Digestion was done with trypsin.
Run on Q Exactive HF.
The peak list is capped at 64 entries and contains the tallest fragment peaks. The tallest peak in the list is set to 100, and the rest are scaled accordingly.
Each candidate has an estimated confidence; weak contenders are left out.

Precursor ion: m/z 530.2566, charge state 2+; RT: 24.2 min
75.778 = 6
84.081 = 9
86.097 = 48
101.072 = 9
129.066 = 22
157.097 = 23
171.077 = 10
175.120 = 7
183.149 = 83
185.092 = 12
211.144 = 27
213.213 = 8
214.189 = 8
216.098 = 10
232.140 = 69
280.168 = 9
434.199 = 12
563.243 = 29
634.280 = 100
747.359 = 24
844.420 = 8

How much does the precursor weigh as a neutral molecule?
1058.499 Da; that is (m/z − 1.00728) times 2.

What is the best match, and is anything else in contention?
GASPIAESDGR
Match confidence: secure, 99%

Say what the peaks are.
y1 +R at 175.120, y2 +G at 232.140, y4 +SD at 434.199, y5 +E at 563.243, y6 +A at 634.280, y7 +I at 747.359, y8 +P at 844.420, b2 +GA at 129.066, b3 +S at 216.098, a2 at 101.072, SP-CO internal at 157.097, PI-CO internal at 183.149, SP internal at 185.092, PI internal at 211.144, imm L/I at 86.097

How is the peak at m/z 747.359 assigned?
For m/z 747.359, the assignment is y7: the last 7 residues (IAESDGR), charge 1+.